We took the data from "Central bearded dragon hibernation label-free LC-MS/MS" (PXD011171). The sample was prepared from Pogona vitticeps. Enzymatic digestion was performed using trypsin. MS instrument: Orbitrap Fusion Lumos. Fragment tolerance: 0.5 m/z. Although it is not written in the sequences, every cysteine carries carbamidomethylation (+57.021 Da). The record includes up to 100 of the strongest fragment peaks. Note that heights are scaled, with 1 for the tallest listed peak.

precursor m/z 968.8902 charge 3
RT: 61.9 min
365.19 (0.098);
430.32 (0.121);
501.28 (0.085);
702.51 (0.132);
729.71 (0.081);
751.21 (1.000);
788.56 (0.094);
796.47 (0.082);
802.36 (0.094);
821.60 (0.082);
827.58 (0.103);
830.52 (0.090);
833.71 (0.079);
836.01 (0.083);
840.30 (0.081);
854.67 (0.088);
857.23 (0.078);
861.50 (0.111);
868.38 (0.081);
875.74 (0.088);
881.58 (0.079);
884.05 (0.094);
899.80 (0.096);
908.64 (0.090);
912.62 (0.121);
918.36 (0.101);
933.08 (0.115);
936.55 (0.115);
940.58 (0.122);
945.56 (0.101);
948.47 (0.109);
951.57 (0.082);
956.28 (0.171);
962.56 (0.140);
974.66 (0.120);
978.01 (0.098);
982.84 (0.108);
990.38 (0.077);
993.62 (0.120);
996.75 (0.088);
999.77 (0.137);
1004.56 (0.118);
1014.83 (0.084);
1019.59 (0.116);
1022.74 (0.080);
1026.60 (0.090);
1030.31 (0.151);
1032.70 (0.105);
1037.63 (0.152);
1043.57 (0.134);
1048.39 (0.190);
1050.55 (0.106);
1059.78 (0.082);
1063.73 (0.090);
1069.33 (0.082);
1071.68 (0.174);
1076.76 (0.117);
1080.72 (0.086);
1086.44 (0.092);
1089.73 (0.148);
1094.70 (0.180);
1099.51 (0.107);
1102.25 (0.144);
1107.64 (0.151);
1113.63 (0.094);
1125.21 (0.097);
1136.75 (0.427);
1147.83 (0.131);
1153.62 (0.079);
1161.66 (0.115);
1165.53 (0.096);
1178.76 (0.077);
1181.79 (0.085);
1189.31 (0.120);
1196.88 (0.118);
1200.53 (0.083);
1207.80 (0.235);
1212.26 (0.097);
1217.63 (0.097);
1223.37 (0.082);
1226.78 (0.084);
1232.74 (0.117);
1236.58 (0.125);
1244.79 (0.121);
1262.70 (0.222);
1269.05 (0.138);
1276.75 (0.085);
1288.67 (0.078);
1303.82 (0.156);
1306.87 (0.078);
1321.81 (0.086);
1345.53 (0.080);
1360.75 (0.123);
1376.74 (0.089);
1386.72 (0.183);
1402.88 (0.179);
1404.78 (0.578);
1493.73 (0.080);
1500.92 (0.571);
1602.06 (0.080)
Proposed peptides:
1) AAPAGPPSKSVSGPVTPPVAPVLNLVAPVSK (high)
Modifications: none; Molecular formula: C133H222N34O38; Calculated monoisotopic mass: 2903.6484 Da; Explained intensity: 31%; Backbone bonds with an ion: 12 of 30; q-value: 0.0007
Assigned peaks: 430.32 is y4, 501.28 is y5, 751.21 is y15^2+, 827.58 is y8, 899.80 is y18^2+, 940.58 is y9, 945.56 is b11-H2O or y30^3+, 1050.55 is b12, 1107.64 is b13, 1136.75 is y11, 1153.62 is b25^2+, 1207.80 is y12, 1303.82 is b15, 1306.87 is y13, 1404.78 is b16, 1500.92 is y15, 1602.06 is y16